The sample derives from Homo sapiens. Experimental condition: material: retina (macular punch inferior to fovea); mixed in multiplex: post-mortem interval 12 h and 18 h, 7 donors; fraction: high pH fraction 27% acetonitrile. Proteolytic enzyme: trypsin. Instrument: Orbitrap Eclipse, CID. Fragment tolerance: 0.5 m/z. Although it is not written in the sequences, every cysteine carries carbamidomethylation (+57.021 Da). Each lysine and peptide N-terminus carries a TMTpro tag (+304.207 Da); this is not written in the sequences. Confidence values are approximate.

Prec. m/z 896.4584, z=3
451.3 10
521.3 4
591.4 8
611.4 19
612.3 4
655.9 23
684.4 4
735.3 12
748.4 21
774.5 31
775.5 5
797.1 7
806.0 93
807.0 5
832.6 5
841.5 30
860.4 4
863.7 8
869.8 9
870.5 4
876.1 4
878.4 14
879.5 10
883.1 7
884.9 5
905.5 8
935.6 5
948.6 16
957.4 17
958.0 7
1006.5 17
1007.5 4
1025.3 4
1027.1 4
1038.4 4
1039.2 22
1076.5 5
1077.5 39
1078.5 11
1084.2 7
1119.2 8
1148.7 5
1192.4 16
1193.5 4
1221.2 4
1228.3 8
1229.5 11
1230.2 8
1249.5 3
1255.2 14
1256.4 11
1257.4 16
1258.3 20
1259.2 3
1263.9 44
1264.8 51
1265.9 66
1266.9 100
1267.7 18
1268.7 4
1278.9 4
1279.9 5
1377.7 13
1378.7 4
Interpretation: SENKNEGQDATMYCK - very high, 99%
PTMs: only the fixed ones
Elemental formula: C94[13C]21H186N24[15N]6O38S2
Calculated mass: 2686.3512 Da
Matched intensity: 46%
Precursor neutral mass: 2686.353 Da
Residues the ladder does not order: K4-N5
Matched peaks: [(451.3, "y1"), (611.4, "y2"), (774.5, "y3"), (905.5, "y4"), (1006.5, "y5"), (1077.5, "y6"), (1377.7, "y9"), (1027.1, "y12(2+)"), (1084.2, "y13(2+)"), (1148.7, "y14(2+)"), (521.3, "b2"), (591.4, "b5(2+)"), (655.9, "b6(2+)"), (684.4, "b7(2+)"), (748.4, "b8(2+)"), (806.0, "b9(2+)"), (841.5, "b10(2+)"), (957.4, "b12(2+)"), (1039.2, "b13(2+)"), (1119.2, "b14(2+)"), (832.6, "b10-18(2+)"), (883.1, "b11-18(2+)"), (948.6, "b12-18(2+)"), (612.3, "y2 iso1"), (775.5, "y3 iso1"), (1007.5, "y5 iso1"), (1078.5, "y6 iso1"), (1378.7, "y9 iso1")]